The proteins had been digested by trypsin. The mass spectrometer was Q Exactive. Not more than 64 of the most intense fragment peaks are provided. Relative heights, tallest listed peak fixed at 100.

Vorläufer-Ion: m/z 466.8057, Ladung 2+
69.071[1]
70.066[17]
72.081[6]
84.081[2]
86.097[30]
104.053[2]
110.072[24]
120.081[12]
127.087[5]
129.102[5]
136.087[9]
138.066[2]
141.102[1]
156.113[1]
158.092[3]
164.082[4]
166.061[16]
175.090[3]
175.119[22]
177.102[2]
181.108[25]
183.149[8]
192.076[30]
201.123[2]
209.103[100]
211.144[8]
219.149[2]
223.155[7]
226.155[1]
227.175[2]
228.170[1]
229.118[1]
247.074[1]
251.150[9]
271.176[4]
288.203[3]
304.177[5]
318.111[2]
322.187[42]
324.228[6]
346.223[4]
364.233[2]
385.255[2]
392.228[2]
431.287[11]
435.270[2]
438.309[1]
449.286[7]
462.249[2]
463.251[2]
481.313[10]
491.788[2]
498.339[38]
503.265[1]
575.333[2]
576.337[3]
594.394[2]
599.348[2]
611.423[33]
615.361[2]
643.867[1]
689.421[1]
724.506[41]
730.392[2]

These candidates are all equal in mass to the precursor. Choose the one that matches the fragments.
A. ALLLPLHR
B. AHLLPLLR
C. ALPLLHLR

Option B: AHLLPLLR. How many b and y ions does each candidate match? 2 for A, 9 for B and 3 for C.

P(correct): 99%
Assigned peaks: 209.10 b2 | 322.19 b3 | 724.51 y6 | 498.34 y4 | 611.42 y5 | 86.10 imm(L/I) | 181.11 a2 | 110.07 imm(H) | 175.12 y1 | 70.07 imm(P) | 431.29 y7^2 | 481.31 y4-NH3 | 251.15 int HL | 211.14 int LP | 183.15 int LP-CO | 223.16 int HL-CO | 324.23 int LLP | 304.18 b3-H2O | 271.18 y2-NH3 | 158.09 y1-NH3 | 288.20 y2 | 594.39 y5-NH3 | 435.27 b4 | 364.23 int HLL | 227.18 int LL
Likely interfering peptide: AMDMVPLR (2+, m/z 466.74): 318.11 b3 | 385.26 y3 | 615.36 y5 | 730.39 y6